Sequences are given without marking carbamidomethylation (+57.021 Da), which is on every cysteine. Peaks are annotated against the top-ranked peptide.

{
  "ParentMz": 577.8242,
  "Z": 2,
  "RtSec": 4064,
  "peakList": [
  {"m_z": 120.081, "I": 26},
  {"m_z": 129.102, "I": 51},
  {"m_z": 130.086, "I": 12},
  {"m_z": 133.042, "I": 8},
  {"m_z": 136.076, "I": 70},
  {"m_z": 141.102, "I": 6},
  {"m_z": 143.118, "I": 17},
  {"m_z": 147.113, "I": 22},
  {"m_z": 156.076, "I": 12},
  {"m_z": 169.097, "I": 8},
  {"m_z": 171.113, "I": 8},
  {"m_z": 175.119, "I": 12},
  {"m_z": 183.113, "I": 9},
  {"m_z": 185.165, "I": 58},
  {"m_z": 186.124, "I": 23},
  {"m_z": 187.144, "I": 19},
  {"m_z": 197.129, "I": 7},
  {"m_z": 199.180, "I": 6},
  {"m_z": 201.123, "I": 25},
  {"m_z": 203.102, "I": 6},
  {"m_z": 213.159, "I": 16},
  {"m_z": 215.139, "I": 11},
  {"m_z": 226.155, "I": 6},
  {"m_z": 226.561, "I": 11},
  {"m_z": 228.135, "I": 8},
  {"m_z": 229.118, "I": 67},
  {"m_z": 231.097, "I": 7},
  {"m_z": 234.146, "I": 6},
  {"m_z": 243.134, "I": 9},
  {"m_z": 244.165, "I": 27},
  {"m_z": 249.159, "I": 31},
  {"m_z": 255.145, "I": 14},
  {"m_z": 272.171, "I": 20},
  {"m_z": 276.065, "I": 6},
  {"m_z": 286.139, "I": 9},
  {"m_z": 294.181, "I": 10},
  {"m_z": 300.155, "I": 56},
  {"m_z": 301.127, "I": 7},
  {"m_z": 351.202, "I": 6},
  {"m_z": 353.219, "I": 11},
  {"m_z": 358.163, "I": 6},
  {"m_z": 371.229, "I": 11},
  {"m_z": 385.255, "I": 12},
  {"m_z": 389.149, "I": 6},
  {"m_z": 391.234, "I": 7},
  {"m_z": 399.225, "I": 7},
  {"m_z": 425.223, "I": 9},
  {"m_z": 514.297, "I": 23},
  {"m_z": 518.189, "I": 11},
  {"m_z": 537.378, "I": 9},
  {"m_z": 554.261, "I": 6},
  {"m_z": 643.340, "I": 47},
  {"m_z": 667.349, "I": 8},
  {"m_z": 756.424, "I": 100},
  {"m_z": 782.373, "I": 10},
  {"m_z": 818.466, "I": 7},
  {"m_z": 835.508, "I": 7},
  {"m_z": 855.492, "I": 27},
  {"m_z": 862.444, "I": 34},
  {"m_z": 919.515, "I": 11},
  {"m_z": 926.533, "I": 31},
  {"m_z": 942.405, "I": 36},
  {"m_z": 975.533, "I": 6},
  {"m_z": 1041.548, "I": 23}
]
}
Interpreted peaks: y6 at 756.424; b2 at 229.118; b3 at 300.155; y5 at 643.340; y8 at 926.533; y7 at 855.492; a2 at 201.123; y9 at 1041.548; y4 at 514.297; y2 at 272.171; y2-NH3 at 255.145; y3 at 385.255; y1 at 175.119; a4 at 371.229; internal-DAV at 286.139; b4 at 399.225
Likeliest peptide: LDAVLEEIPR
Certainty: 99%
Mods: none | Monoisotopic mass: 1153.6343 Da | Cleavages seen: 9 of 9 | Source protein: Pyruvate/oxaloacetate carboxyltransferase (Ferpe_2028, H9UEY2) | Organism: Fervidobacterium pennivorans | Neutral mass: 1153.634 Da
Another precursor seems to contribute: IVCDLEMFK, 2+, precursor 577.78. Ions: y1 at 147.113; b2 at 213.159; y2 at 294.181; y3 at 425.223; y4 at 554.261; y5 at 667.349; y6 at 782.373; y7 at 942.405

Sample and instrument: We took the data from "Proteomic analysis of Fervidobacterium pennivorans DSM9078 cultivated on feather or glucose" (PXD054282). Biological source: Fervidobacterium pennivorans DSM 9078. Proteolysis was carried out with trypsin. Instrument used: Orbitrap Exploris 480.